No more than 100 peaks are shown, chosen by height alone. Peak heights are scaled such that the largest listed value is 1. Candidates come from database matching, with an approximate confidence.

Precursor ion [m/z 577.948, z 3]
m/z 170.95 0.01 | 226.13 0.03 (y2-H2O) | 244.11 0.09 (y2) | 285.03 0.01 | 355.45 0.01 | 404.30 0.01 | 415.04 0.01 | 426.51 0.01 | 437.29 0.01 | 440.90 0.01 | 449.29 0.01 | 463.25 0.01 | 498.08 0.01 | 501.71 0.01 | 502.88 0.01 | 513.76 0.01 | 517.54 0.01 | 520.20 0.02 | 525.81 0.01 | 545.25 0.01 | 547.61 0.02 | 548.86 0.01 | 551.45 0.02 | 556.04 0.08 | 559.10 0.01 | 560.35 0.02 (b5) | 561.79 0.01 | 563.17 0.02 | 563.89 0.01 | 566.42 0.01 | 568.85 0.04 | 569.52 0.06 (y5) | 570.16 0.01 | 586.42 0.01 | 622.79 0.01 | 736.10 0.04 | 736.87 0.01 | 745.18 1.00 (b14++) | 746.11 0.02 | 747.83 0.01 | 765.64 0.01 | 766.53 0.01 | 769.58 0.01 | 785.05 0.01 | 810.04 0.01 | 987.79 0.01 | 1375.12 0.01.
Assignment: M[Oxidation]LSDPMSQSVADLPPK - moderate; else MLSDPM[Oxidation]SQSVADLPPK - very low
Precursor neutral mass: 1730.822 Da

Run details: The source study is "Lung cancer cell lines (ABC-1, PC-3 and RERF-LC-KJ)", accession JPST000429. Sample species: Homo sapiens. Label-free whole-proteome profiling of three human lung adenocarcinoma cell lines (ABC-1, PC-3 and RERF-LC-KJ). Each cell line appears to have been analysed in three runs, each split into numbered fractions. Sample conditions: strain: PC-3; material: cells; health: lung adenocarcinoma. Protease used: trypsin. Fragmentation by CID; spectra measured on LTQ Orbitrap. MS2 resolution: low (0.5 m/z tolerance).